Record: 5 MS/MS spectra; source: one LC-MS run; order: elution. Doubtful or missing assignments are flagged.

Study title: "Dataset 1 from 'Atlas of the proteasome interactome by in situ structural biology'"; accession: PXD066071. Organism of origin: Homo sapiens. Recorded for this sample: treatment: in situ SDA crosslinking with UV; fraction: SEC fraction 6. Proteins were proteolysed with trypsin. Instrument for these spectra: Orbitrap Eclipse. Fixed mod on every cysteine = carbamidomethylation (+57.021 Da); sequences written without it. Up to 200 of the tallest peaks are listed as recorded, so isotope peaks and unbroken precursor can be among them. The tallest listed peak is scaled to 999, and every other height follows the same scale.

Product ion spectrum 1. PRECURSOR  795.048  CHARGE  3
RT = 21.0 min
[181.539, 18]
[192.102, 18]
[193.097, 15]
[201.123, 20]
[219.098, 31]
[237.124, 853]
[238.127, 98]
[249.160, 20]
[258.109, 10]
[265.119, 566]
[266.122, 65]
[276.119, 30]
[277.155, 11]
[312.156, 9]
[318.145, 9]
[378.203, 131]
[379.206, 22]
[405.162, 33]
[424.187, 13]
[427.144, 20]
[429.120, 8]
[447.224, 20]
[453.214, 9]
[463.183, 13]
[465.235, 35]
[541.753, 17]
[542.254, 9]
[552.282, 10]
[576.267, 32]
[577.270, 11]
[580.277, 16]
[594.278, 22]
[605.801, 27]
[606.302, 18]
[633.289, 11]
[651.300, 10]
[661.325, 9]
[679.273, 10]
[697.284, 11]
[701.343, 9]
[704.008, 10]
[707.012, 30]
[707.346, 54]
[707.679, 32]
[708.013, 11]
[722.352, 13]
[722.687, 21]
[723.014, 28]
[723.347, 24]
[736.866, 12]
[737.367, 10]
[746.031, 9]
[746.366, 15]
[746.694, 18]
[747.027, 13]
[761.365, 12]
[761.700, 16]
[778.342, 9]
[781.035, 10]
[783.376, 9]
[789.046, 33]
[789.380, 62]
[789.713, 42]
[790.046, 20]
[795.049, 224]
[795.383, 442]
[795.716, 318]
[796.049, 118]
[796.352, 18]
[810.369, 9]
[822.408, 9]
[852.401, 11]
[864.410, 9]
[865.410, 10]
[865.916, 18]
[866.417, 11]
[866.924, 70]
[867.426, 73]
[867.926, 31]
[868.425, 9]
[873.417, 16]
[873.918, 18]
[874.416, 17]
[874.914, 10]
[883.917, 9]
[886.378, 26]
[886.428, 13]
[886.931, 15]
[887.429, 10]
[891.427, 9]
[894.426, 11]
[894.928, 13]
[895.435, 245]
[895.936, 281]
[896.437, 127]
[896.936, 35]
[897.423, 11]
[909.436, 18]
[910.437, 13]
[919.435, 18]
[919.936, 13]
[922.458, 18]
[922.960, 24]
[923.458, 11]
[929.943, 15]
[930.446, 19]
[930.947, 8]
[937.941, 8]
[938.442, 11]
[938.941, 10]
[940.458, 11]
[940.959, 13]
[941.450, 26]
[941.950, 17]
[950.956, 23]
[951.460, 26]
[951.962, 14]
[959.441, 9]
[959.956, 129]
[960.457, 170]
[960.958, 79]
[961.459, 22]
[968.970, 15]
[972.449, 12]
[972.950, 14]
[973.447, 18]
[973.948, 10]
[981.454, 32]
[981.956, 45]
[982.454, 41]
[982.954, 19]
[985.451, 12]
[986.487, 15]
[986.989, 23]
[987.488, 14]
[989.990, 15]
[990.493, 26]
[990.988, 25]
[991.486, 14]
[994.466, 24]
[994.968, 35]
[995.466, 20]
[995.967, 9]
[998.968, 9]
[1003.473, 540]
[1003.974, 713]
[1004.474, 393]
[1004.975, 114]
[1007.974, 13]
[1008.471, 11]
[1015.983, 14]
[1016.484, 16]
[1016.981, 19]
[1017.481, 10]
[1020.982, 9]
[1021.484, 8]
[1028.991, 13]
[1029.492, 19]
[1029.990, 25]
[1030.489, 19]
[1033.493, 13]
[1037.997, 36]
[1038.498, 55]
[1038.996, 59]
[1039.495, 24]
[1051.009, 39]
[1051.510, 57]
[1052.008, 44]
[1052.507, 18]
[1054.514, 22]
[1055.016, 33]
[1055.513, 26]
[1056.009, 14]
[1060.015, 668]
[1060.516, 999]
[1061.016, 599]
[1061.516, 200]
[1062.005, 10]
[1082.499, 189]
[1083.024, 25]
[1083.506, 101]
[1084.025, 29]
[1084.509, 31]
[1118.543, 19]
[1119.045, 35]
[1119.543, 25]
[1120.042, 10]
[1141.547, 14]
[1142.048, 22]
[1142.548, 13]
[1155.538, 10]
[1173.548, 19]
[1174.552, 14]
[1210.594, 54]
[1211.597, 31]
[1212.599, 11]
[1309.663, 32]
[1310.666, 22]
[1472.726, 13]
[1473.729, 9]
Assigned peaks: none
Top candidate: none found
Observed mass: 2382.122 Da

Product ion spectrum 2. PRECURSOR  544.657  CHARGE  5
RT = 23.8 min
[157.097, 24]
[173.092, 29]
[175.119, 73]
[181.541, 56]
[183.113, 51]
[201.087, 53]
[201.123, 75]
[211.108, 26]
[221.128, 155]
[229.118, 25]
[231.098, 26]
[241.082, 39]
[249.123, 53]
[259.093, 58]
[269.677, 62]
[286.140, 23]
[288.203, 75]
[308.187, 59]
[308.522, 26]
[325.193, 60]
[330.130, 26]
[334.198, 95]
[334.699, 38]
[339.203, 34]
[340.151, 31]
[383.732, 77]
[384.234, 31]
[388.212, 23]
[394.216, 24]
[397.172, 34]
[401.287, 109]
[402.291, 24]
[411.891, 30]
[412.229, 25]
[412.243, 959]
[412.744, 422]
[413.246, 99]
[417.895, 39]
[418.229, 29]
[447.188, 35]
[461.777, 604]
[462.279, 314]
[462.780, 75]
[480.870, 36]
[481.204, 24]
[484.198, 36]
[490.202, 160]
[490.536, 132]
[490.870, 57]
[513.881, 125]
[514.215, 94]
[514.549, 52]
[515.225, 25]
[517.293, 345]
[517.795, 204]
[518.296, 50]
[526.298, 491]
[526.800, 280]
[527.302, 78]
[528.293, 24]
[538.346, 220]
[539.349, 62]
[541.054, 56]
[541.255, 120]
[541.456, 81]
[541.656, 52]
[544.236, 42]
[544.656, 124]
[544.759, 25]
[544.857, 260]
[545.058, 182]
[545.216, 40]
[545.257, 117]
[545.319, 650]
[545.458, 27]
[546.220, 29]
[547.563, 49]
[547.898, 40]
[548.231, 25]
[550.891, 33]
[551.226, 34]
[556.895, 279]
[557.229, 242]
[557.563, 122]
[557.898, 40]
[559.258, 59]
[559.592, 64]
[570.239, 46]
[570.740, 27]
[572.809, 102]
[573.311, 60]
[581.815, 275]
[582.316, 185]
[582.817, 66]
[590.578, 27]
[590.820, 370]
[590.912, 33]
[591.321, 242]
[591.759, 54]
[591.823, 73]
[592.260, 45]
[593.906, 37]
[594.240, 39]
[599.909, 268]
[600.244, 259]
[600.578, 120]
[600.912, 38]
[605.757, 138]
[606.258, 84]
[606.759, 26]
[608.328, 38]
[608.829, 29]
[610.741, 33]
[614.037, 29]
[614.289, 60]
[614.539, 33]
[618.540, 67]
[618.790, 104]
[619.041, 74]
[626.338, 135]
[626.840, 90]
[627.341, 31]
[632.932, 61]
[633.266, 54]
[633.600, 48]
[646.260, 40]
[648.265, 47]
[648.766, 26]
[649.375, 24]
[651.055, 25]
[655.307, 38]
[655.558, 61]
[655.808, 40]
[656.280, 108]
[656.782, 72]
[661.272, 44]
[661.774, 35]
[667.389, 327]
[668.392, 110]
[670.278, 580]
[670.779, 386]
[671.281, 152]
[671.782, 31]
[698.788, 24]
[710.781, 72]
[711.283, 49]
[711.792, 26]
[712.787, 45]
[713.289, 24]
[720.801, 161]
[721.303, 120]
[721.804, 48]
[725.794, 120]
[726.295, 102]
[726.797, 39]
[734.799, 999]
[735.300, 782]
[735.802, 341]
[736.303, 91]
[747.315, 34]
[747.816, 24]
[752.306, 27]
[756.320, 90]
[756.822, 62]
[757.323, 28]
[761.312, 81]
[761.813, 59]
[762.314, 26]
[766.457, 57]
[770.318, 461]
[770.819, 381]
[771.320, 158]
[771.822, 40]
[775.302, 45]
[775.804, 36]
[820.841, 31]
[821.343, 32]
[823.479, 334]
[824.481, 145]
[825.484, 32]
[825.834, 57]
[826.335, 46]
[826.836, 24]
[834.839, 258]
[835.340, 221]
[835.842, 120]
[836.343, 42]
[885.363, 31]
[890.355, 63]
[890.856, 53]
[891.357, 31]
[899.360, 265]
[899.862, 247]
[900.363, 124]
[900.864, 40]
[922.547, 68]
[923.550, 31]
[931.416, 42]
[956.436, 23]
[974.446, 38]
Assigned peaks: none
Top candidate: no confident match
Observed mass: 2718.249 Da

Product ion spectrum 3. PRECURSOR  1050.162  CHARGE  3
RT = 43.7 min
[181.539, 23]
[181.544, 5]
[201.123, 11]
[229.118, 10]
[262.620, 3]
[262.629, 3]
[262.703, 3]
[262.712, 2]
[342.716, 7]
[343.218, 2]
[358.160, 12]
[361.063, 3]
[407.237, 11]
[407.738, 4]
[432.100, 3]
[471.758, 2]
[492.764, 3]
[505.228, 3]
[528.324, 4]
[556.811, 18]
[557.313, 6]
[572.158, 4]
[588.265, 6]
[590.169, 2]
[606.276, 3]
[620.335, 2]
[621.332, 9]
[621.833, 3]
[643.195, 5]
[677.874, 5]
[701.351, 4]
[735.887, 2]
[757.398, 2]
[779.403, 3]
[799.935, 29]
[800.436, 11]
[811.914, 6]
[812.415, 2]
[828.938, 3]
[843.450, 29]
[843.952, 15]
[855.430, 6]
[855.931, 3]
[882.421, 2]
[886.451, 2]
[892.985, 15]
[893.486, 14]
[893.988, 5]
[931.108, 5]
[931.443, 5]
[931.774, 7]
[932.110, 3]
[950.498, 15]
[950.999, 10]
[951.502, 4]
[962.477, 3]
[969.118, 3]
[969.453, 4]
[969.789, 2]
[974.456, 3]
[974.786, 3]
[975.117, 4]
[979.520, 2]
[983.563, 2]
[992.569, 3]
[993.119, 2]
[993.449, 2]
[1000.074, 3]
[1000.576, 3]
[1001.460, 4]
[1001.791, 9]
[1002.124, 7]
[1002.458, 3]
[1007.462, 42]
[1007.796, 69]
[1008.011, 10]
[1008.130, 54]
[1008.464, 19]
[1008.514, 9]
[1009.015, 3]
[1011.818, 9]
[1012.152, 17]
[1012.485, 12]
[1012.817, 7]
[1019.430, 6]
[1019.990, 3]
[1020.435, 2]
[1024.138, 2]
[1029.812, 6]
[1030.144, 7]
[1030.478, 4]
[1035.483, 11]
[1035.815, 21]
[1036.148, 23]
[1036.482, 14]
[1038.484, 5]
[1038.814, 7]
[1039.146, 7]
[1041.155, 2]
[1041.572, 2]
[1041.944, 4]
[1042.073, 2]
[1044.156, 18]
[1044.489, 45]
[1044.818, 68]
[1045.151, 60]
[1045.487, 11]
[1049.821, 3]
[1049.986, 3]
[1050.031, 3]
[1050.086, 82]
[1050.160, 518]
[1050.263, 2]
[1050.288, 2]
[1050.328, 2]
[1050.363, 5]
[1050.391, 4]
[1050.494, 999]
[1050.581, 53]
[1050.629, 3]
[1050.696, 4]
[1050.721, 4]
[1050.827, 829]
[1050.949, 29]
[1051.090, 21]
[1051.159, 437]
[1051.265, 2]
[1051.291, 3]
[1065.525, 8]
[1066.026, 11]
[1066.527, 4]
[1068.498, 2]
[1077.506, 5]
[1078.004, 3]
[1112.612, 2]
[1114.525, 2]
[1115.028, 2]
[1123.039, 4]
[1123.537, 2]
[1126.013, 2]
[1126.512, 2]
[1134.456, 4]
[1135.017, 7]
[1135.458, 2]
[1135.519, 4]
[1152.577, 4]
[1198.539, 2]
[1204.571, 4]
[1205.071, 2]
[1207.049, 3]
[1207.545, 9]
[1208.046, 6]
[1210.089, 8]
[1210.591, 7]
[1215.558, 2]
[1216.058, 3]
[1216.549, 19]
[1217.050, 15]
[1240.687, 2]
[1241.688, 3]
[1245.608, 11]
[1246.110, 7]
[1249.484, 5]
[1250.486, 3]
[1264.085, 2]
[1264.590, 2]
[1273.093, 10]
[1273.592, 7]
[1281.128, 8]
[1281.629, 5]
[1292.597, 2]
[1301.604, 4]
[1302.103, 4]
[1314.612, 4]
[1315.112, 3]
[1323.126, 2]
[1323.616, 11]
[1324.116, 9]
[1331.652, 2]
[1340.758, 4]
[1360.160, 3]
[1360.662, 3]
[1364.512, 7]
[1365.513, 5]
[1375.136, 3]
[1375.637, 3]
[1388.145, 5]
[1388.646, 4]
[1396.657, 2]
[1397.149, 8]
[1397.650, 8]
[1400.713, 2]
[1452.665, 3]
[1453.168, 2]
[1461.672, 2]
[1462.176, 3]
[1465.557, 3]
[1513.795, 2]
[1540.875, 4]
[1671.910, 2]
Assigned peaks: 201.12 a2, 229.12 b2, 342.72 y5^2, 343.22 y5^2 13C, 358.16 b3, 407.24 y6^2, 407.74 y6^2 13C, 471.76 y7^2, 505.23 b4, 528.32 y4, 556.81 y9^2, 557.31 y9^2 13C, 588.27 b5-H2O, 606.28 b5, 621.33 y10^2, 621.83 y10^2 13C, 677.87 y11^2, 701.35 b6-H2O, 799.94 y13^2, 800.44 y13^2 13C, 843.45 y14^2, 843.95 y14^2 13C, 882.42 b7, 892.99 y15^2, 893.49 y15^2 13C, 893.99 y15^2 13C2, 931.11 y23^3, 931.44 y23^3 13C, 931.77 y23^3 13C2, 932.11 y23^3 13C3, 950.50 y16^2, 951.00 y16^2 13C, 951.50 y16^2 13C2, 1008.01 y17^2, 1008.51 y17^2 13C, 1009.02 y17^2 13C2, 1011.82 y25^3, 1012.15 y25^3 13C, 1012.49 y25^3 13C2, 1012.82 y25^3 13C3, 1019.43 b8, 1020.44 b8 13C, 1044.16 p-H2O^3, 1044.49 p-NH3^3, 1044.82 p-NH3^3 13C, 1045.15 p-NH3^3 13C2, 1045.49 p-NH3^3 13C3, 1050.16 p^3, 1065.53 y18^2, 1066.03 y18^2 13C, 1066.53 y18^2 13C2, 1112.61 y9, 1134.46 b9, 1135.46 b9 13C, 1207.05 y20-NH3^2, 1215.56 y20^2, 1216.06 y20^2 13C, 1249.48 b10, 1250.49 b10 13C, 1364.51 b11, 1365.51 b11 13C
Top candidate: DLEFTIYDDDDVSPFLEGLEERPQRK and a sodium ion in place of a proton (+21.982 Da), position not fixed by the fragments
Estimated confidence: 90%
Observed mass: 3147.464 Da

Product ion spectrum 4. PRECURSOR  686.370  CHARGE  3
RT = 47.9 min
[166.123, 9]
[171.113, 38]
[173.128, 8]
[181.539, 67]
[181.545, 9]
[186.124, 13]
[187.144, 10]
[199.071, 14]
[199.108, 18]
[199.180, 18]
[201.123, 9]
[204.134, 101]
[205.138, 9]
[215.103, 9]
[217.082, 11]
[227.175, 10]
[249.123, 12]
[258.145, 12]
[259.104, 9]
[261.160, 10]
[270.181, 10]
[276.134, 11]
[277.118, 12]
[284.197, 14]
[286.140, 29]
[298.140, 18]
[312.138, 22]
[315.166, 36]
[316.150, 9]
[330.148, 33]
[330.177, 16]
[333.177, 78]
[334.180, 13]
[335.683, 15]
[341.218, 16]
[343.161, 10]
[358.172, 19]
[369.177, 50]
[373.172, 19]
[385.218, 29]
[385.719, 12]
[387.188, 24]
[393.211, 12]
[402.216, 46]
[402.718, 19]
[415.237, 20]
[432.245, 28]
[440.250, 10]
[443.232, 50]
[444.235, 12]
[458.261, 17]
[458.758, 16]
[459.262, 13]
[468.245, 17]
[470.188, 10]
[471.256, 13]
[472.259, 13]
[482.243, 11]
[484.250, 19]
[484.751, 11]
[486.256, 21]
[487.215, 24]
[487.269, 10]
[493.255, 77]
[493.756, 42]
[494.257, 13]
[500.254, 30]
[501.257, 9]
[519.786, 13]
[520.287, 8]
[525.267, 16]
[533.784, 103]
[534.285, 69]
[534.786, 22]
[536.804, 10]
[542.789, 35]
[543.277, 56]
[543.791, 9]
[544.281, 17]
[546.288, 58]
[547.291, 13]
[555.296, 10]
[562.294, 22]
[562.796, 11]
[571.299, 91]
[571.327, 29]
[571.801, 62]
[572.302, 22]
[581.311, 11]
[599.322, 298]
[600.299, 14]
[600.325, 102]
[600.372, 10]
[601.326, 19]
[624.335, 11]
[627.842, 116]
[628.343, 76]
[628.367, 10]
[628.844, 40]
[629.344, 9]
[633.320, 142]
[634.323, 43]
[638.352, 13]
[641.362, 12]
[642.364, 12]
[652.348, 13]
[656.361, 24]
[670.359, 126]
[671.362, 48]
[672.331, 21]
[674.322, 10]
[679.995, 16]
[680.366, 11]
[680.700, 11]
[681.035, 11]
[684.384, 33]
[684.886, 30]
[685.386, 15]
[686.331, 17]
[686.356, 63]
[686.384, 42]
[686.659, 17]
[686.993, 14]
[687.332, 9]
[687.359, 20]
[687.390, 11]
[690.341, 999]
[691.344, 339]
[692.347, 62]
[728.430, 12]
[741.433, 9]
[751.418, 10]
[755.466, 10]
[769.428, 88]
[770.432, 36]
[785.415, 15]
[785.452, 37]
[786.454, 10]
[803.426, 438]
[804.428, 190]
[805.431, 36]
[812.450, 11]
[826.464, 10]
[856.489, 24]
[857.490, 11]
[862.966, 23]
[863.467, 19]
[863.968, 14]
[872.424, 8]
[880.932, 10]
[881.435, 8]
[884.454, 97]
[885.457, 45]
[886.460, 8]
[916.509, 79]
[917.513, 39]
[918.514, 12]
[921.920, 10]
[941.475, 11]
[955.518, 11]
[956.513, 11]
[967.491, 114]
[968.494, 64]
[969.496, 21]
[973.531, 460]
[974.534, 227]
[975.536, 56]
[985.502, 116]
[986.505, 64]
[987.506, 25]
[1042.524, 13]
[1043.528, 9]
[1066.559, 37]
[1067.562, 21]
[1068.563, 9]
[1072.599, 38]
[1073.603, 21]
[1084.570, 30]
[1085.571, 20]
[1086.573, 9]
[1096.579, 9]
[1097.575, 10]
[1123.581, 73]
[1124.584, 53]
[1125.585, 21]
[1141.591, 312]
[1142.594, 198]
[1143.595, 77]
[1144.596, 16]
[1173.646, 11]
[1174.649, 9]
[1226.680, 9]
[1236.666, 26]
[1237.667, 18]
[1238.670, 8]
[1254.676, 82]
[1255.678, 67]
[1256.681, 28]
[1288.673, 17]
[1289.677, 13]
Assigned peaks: 171.11 a2, 173.13 int(TV-CO), 186.12 y2-H2O, 199.07 int(DT-H2O), 199.11 b2, 199.18 int(IL-CO), 201.12 int(TV), 204.13 y2, 205.14 y2 13C, 215.10 int(VD), 217.08 int(DT), 227.18 int(IL), 258.15 int(TVG), 259.10 int(GSN), 270.18 int(IGV), 284.20 int(GIL), 286.14 int(AVD), 312.14 b3-H2O, 315.17 y3-H2O, 316.15 y3-NH3, 330.15 b3, 333.18 y3, 334.18 y3 13C, 341.22 int(IGVA), 343.16 int(NVE), 358.17 int(GSNV), 373.17 int(DTVG), 387.19 int(AVDT), 393.21 y8-H2O^2, 402.22 y8^2, 402.72 y8^2 13C, 415.24 a4, 432.25 y4, 443.23 b4, 444.24 b4 13C, 472.26 a5, 482.24 b5-H2O, 487.27 y10^2, 500.25 b5, 501.26 b5 13C, 536.80 y11^2, 546.29 y5, 547.29 y5 13C, 571.33 a6, 581.31 b6-H2O, 599.32 b6, 600.33 b6 13C, 601.33 b6 13C2, 633.32 y6, 634.32 y6 13C, 642.36 a7, 652.35 b7-H2O, 670.36 b7, 671.36 b7 13C, 672.33 y7-H2O, 680.37 p-H2O^3, 680.70 p-H2O^3 13C, 681.04 p-H2O^3 13C2, 690.34 y7, 691.34 y7 13C, 692.35 y7 13C2, 741.43 a8, 751.42 b8-H2O, 769.43 b8, 770.43 b8 13C, 785.42 y8-H2O, 803.43 y8, 804.43 y8 13C, 805.43 y8 13C2, 884.45 b9, 885.46 b9 13C, 886.46 b9 13C2, 916.51 y9, 917.51 y9 13C, 918.51 y9 13C2, 955.52 y10-H2O, 956.51 y10-NH3, 967.49 b10-H2O, 968.49 b10-H2O 13C, 969.50 b10-H2O 13C2, 973.53 y10, 974.53 y10 13C, 975.54 y10 13C2, 985.50 b10, 986.51 b10 13C, 987.51 b10 13C2, 1066.56 b11-H2O, 1067.56 b11-H2O 13C, 1068.56 b11-H2O 13C2, 1072.60 y11, 1073.60 y11 13C, 1084.57 b11, 1085.57 b11 13C, 1086.57 b11 13C2, 1123.58 b12-H2O, 1124.58 b12-H2O 13C, 1125.59 b12-H2O 13C2, 1141.59 b12, 1142.59 b12 13C, 1143.60 b12 13C2, 1144.60 b12 13C3, 1173.65 y12, 1174.65 y12 13C, 1226.68 a13, 1236.67 b13-H2O, 1237.67 b13-H2O 13C, 1238.67 b13-H2O 13C2, 1254.68 b13, 1255.68 b13 13C, 1256.68 b13 13C2, 1288.67 y13, 1289.68 y13 13C
Top candidate: PTMIGVAVDTVGILGSNVEGK
Estimated confidence: 99%
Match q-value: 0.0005 | Observed mass: 2056.088 Da

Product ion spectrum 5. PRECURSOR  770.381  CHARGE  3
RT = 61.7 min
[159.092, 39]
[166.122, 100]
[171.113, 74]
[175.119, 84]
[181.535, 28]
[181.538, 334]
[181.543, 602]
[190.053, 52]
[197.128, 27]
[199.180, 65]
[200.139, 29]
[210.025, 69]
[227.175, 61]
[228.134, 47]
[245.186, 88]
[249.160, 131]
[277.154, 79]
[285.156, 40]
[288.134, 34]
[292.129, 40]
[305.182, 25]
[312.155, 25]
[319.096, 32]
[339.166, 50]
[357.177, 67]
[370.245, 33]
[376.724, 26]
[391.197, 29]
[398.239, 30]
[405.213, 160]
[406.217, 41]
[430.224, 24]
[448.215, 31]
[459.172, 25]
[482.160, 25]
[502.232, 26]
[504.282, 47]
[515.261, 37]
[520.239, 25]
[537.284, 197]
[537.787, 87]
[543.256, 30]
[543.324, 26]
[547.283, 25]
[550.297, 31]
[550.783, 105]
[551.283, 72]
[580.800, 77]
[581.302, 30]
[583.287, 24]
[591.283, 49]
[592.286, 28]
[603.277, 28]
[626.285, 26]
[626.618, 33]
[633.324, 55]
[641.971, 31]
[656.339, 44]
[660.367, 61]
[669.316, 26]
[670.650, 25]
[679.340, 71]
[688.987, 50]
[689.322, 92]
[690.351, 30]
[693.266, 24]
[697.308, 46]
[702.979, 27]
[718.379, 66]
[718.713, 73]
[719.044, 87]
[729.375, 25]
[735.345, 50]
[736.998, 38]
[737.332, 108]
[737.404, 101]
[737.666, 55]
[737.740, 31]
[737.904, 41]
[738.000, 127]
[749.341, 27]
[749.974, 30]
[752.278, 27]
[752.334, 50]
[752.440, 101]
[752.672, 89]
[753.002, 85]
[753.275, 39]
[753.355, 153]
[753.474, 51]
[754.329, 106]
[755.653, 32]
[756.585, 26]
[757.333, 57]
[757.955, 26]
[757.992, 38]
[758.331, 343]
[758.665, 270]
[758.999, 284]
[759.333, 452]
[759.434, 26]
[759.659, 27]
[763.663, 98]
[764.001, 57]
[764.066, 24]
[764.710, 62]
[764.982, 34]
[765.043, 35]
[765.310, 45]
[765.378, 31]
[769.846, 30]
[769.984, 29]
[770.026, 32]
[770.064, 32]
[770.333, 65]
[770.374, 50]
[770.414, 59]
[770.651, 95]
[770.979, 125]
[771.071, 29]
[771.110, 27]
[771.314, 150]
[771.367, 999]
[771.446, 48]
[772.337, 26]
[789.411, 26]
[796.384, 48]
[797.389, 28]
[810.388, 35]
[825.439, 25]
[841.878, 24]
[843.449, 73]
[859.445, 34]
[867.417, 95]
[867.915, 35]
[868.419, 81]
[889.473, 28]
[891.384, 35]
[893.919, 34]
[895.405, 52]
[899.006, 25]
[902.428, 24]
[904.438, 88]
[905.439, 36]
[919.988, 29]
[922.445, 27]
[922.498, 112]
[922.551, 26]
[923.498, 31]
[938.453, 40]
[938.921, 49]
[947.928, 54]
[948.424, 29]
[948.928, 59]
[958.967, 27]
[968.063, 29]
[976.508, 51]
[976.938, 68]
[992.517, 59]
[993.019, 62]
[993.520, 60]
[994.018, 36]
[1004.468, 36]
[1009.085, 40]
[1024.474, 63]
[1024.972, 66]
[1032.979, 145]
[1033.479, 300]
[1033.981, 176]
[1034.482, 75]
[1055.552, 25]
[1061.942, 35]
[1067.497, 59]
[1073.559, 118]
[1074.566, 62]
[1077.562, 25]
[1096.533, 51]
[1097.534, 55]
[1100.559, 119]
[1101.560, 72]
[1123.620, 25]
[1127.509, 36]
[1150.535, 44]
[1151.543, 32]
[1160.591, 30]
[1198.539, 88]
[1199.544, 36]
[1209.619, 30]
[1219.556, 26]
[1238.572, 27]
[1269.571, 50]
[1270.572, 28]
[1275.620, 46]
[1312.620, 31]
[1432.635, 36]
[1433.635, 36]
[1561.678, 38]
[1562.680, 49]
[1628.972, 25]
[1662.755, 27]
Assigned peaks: 227.18 y2-H2O, 245.19 y2, 249.16 a2, 277.15 b2, 405.21 b3, 406.22 b3 13C, 504.28 b4, 633.32 b5, 656.34 y13^2, 753.36 b13^2, 764.71 p-NH3^3, 765.04 p-NH3^3 13C, 765.38 p-NH3^3 13C2, 796.38 b6, 797.39 b6 13C, 867.42 b7, 868.42 b7 13C, 938.92 b17-H2O^2, 947.93 b17^2, 948.42 b17^2 13C, 948.93 b17^2 13C2, 1004.47 b18^2, 1024.47 b19-NH3^2, 1024.97 b19-NH3^2 13C, 1032.98 b19^2, 1033.48 b19^2 13C, 1033.98 b19^2 13C2, 1034.48 b19^2 13C3, 1127.51 b9, 1198.54 b10, 1199.54 b10 13C
Top candidate: LYQVEYAMEAIGHAGTCLGIL
Estimated confidence: 99%
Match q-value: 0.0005 | Observed mass: 2308.121 Da